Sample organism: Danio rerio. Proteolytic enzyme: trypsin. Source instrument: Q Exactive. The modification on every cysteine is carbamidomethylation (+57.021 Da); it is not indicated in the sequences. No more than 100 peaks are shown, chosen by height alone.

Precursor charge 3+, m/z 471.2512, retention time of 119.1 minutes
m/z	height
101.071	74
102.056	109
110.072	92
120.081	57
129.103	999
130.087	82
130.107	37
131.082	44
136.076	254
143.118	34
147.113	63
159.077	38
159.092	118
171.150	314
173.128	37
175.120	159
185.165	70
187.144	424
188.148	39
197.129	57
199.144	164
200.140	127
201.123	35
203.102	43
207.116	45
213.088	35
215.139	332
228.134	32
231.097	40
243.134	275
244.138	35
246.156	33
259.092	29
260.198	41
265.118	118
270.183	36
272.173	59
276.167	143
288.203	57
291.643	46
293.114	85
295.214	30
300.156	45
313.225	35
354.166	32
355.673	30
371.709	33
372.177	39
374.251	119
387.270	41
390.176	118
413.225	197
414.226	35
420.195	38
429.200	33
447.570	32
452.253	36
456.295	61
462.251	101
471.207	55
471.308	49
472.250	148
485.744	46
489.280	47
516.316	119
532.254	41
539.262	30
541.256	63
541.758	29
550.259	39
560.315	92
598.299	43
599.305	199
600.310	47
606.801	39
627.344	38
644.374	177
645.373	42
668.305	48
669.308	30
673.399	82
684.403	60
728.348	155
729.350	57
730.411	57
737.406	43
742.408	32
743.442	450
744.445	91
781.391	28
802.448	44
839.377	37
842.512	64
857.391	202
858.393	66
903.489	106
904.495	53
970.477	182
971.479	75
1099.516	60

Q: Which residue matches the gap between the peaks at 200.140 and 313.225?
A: The residue mass of leucine or isoleucine (L/I) is 113.084, which matches the gap of 113.085.

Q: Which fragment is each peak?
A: 102.056 -> immonium E | 110.072 -> immonium H | 159.092 -> immonium W | 175.120 -> y1 | 200.140 -> b2 | 207.116 -> y3^2 | 276.167 -> y2 | 291.643 -> y4-NH3^2 | 295.214 -> b3-H2O | 300.156 -> y4^2 | 313.225 -> b3 | 354.166 -> ELE-H2O internal | 355.673 -> y5-H2O^2 | 372.177 -> ELE internal | 413.225 -> y3 | 414.226 -> y3 13C | 420.195 -> y6-H2O^2 | 429.200 -> y6^2 | 447.570 -> y10^3 | 485.744 -> y7^2 | 541.256 -> y8-H2O^2 | 541.758 -> y8-H2O^2 13C | 550.259 -> y8^2 | 598.299 -> y9-NH3^2 | 599.305 -> y4 | 600.310 -> y4 13C | 606.801 -> y9^2 | 684.403 -> b6 | 728.348 -> y5 | 729.350 -> y5 13C | 839.377 -> y6-H2O | 857.391 -> y6 | 858.393 -> y6 13C | 970.477 -> y7 | 971.479 -> y7 13C | 1099.516 -> y8

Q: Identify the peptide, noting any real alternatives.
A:
1. AKLELEEWHTR - secure